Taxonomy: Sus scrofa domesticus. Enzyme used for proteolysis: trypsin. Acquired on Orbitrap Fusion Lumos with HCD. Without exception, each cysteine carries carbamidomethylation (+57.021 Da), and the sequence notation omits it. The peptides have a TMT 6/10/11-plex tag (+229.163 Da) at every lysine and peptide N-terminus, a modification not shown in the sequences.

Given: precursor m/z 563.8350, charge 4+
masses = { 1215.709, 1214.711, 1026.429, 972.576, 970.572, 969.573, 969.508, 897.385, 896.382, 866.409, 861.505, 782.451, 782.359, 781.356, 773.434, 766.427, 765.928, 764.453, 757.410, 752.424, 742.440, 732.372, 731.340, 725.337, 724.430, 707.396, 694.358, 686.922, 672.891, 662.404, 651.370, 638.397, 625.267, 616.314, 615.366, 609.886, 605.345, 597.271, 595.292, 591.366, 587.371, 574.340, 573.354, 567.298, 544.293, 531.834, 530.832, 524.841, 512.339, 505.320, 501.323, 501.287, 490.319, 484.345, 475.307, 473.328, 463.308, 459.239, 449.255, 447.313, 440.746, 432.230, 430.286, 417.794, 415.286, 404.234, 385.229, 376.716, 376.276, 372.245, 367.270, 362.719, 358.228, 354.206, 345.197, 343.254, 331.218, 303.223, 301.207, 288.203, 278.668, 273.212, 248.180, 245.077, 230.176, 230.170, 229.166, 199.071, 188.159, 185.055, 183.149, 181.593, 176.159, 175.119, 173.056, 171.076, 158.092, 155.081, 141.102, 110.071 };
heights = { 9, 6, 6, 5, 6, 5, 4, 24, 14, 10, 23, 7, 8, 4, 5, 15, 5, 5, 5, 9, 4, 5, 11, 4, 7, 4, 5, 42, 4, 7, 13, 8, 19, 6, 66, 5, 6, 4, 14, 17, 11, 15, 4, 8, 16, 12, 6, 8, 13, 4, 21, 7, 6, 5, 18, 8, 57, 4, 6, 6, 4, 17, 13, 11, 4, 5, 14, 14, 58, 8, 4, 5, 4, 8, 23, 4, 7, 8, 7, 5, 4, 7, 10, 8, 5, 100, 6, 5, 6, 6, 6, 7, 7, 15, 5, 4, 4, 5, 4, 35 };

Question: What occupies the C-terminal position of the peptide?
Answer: K, lysine.

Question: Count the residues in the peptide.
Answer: Peptide length = 15 residues.

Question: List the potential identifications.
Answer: TVANHQPGKPLSGMK
Assignment confidence: 99%

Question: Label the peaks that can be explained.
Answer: 110.071 is imm(H) | 230.170 is whole tag | 303.223 is a1 | 331.218 is b1 | 376.276 is y1 | 376.716 is b5^2 | 430.286 is b2 | 432.230 is b6-NH3^2 | 440.746 is b6^2 | 473.328 is a3 | 501.323 is b3 | 512.339 is int. PGK | 587.371 is a4 | 609.886 is y7^2 | 615.366 is b4 | 638.397 is y8^2 | 651.370 is y4 | 686.922 is y9^2 | 724.430 is a5 | 742.440 is y10-NH3^2 | 752.424 is b5 | 764.453 is y5 | 861.505 is y6

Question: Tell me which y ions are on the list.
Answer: y1, y4, y5, y6, y7, y8 and y9.